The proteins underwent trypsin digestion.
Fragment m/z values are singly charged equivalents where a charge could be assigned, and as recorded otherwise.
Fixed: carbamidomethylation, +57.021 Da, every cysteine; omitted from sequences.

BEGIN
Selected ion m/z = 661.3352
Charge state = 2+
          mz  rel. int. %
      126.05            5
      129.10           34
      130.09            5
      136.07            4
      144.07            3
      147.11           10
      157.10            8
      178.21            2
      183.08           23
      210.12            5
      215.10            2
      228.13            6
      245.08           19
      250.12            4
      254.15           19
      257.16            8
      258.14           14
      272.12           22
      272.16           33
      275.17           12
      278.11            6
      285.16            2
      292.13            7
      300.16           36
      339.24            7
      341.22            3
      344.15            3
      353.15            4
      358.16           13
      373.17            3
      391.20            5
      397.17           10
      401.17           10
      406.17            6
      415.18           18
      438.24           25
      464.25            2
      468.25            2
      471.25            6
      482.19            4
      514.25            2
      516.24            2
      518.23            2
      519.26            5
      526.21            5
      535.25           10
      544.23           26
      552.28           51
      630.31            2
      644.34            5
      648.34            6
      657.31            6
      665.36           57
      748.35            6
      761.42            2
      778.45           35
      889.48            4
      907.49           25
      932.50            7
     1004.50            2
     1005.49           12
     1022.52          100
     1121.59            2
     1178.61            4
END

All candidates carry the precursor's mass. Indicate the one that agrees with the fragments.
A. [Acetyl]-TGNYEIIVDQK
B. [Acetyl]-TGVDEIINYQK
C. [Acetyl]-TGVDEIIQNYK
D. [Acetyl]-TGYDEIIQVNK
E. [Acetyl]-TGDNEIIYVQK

B

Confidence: confident, 99%
Matched peaks:
147.11,y1
275.17,y2
438.24,y3
552.28,y4
665.36,y5
778.45,y6
907.49,y7
1022.52,y8
1121.59,y9
1178.61,y10
144.07,b1
300.16,b3
415.18,b4
544.23,b5
657.31,b6
129.10,y1-H2O
130.09,y1-NH3
257.16,y2-H2O
258.14,y2-NH3
535.25,y4-NH3
648.34,y5-NH3
761.42,y6-NH3
889.48,y7-H2O
1004.50,y8-H2O
1005.49,y8-NH3
183.08,b2-H2O
397.17,b4-H2O
526.21,b5-H2O
272.16,a3
157.10,int GV
215.10,int VD
228.13,int IN
245.08,int DE
250.12,int NY-CO
272.12,int GVD
278.11,int NY
292.13,int YQ
341.22,int IIN
344.15,int VDE
358.16,int DEI
391.20,int INY
401.17,int GVDE
406.17,int NYQ
471.25,int DEII
519.26,int INYQ
136.07,imm(Y)